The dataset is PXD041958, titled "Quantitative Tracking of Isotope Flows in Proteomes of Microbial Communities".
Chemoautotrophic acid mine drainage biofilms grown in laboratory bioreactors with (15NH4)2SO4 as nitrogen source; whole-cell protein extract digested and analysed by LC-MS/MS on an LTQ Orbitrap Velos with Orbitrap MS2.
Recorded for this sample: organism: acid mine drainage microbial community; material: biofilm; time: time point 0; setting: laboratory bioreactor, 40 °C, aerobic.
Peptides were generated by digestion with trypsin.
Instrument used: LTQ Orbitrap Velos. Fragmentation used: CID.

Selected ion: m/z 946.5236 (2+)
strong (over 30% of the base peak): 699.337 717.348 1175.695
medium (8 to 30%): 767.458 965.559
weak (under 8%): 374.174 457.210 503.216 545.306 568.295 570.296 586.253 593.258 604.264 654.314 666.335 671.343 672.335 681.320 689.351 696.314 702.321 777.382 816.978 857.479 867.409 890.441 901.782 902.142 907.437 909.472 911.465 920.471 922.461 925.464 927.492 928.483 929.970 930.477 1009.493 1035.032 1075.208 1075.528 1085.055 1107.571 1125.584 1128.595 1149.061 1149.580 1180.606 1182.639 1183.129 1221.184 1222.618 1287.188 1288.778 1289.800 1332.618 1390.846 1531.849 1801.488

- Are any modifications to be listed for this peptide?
  Yes, it carries deamidation on Q4.

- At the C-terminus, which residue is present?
  Arginine, symbol R.

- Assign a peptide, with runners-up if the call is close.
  {"MEIQ[+0.9840]TIPLPTPPLVWR": "98%"}

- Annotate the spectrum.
  767.46 -> y6; 965.56 -> y8 +PT; 1175.70 -> y10 +PL; 1288.78 -> y11 +I; 374.17 -> b3 +MEI; 503.22 -> b4 +Q[+0.9840]; 604.26 -> b5 +T; 717.35 -> b6 +I; 927.49 -> b8 +PL; 1125.58 -> b10 +PT; 1531.85 -> b14; 586.25 -> b5-18; 699.34 -> b6-18; 909.47 -> b8-18; 1107.57 -> b10-18; 689.35 -> a6

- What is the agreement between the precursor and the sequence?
  Calculated m/z 946.5211 implies an error of +2.6 ppm.